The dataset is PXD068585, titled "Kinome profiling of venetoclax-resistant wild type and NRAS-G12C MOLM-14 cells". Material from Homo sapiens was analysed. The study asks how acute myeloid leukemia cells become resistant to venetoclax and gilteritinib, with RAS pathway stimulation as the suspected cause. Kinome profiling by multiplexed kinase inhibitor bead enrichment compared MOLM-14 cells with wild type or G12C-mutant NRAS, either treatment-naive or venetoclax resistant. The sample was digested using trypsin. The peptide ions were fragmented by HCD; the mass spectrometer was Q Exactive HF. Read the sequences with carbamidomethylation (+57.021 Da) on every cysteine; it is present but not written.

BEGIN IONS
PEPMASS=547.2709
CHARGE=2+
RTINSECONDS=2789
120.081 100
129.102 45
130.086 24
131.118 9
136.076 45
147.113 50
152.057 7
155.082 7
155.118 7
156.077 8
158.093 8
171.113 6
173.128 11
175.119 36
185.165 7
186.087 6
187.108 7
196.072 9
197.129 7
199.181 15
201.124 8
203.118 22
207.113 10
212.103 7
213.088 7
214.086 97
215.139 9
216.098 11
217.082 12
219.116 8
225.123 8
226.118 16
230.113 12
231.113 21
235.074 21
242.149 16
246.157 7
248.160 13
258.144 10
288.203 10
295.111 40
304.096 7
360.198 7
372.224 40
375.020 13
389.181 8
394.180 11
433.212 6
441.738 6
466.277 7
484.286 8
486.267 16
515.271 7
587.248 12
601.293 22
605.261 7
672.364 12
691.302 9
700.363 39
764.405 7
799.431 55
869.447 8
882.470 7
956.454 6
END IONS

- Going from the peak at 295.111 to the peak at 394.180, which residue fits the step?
  Peak-to-peak difference 99.069; matches valine (V), residue mass 99.068.

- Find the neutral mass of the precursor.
  1092.527 Da. Working: subtract the proton mass 1.00728 from the m/z, then multiply by 2.

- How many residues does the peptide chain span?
  Length: 9 residues.

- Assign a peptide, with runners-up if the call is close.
  FM(+15.99)VVDNPQK - almost certain

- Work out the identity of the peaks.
  120.081 is immonium F, 799.431 is y7, 147.113 is y1, 129.102 is y1-H2O, 295.111 is b2, 372.224 is y3, 700.363 is y6, 130.086 is y1-NH3, 601.293 is y5, 231.113 is b2-CH4SO, 486.267 is y4, 394.180 is b3, 258.144 is y2-NH3, 515.271 is precursor-CH4SO++, 882.470 is y8-CH4SO

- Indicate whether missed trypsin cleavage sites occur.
  None were missed.